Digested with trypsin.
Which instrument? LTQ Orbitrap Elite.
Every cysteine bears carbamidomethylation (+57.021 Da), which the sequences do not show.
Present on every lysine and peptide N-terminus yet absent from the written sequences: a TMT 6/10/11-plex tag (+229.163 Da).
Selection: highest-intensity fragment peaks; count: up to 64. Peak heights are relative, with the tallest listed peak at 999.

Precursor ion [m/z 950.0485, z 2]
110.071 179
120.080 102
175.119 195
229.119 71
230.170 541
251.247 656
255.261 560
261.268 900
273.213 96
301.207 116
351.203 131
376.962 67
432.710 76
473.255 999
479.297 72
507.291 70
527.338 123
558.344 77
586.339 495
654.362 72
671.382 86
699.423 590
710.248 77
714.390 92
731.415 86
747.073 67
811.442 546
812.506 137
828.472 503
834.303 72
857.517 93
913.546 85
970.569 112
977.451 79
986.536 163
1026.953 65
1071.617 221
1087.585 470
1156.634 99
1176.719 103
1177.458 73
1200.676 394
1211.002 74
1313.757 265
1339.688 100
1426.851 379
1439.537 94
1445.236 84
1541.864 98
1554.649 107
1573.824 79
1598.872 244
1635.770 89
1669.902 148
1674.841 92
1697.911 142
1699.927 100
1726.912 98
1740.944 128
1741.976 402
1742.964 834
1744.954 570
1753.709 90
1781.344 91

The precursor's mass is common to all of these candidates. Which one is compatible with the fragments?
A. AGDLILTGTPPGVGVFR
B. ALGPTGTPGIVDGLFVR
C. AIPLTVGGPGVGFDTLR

The answer is A.

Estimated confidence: almost certain, 99%
What each peak is: {"120.080": "imm(F)", "175.119": "y1", "229.119": "internal-DL", "230.170": "intact tag", "273.213": "a1", "301.207": "b1", "351.203": "internal-PPGV", "473.255": "b3", "507.291": "internal-PPGVGV", "558.344": "a4", "586.339": "b4", "699.423": "b5", "714.390": "y7-17", "731.415": "y7", "811.442": "y8-17", "812.506": "b6", "828.472": "y8", "913.546": "b7", "970.569": "b8", "986.536": "y10", "1071.617": "b9", "1087.585": "y11", "1200.676": "y12", "1313.757": "y13", "1426.851": "y14", "1541.864": "y15", "1598.872": "y16"}